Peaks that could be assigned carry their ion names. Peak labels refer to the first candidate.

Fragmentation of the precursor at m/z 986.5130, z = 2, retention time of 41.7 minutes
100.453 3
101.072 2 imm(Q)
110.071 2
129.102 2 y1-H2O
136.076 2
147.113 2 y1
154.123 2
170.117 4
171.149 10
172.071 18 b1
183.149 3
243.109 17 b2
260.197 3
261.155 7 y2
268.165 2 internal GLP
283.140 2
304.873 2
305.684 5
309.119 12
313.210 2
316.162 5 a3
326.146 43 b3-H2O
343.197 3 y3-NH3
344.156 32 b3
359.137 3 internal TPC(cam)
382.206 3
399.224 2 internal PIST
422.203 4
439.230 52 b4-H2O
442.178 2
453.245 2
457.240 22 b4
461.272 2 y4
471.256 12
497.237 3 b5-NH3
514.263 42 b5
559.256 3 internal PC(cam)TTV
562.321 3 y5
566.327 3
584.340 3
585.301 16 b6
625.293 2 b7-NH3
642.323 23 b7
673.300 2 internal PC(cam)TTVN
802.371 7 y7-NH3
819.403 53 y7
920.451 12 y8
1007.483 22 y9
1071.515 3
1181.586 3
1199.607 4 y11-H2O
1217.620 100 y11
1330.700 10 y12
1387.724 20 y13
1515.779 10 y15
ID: (carb)-QATLGAGLPISTPC(cam)TTVNK
Estimated probability: 90%
Lower-ranked matches: none found
Modifications: carbamylation on the N-terminus and carbamidomethylation on C14; Theoretical neutral mass: 1971.0095 Da; Intensity explained: 86%; Cleavages seen: 15 of 18; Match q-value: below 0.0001; Precursor neutral mass: 1971.011 Da

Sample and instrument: The analysed material came from Mus musculus. Proteolysis was carried out with trypsin. Fragmentation method: HCD.